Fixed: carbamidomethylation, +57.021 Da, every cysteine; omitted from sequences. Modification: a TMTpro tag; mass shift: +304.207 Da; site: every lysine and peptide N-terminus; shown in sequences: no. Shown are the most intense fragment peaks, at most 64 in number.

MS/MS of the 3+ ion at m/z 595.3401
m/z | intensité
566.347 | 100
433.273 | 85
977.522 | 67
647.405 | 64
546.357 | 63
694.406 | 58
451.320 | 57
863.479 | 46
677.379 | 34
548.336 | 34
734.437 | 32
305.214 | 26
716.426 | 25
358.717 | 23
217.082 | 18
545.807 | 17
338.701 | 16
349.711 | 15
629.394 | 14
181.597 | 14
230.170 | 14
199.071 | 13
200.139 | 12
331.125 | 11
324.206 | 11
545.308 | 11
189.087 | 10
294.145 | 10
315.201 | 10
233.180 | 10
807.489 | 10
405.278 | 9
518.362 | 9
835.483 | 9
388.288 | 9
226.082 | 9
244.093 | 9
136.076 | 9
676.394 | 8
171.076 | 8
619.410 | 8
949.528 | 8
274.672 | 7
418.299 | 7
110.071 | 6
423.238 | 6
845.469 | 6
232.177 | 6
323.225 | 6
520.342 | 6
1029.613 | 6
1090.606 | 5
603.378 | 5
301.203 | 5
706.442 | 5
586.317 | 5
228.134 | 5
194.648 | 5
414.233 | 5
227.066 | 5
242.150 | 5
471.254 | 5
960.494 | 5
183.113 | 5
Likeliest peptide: QLTSENLQS(+27.99)K
Confidence in the match: fairly high, 90%
PTMs: formylation on S9
Formula: C64[13C]14H132N16[15N]4O26
Calculated monoisotopic mass: 1782.9973 Da
Mass error: +0.7 ppm
Bonds covered: 9 of 9
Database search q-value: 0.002
Source protein: Electron transfer flavoprotein-ubiquinone oxidoreductase, mitochondrial (Etfdh, Q921G7)
Species: Mus musculus
Neutral mass: 1782.998 Da
Annotation: 171.076 is internal TS-H2O, 189.087 is internal TS, 199.071 is internal SE-H2O, 200.139 is internal NL-CO, 217.082 is internal SE, 226.082 is internal EN-H2O, 228.134 is internal NL, 242.150 is internal LQ, 244.093 is internal EN, 274.672 is y2-H2O 2+, 305.214 is intact tag, 331.125 is internal SEN, 338.701 is y3-H2O 2+, 405.278 is a1, 433.273 is b1, 451.320 is y1, 518.362 is a2, 546.357 is b2, 548.336 is y2-H2O, 566.347 is y2, 619.410 is a3, 629.394 is b3-H2O, 647.405 is b3, 676.394 is y3-H2O, 677.379 is y3-NH3, 694.406 is y3, 706.442 is a4, 716.426 is b4-H2O, 734.437 is b4, 807.489 is y4, 835.483 is a5, 845.469 is b5-H2O, 863.479 is b5, 949.528 is a6, 960.494 is b6-NH3, 977.522 is b6, 1090.606 is b7

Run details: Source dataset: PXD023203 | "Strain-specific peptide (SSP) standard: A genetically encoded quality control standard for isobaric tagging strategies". Sample origin: Mus musculus. Digestion of the proteins employed trypsin. The fragmentation method was HCD, and the measurements were made on Orbitrap Eclipse.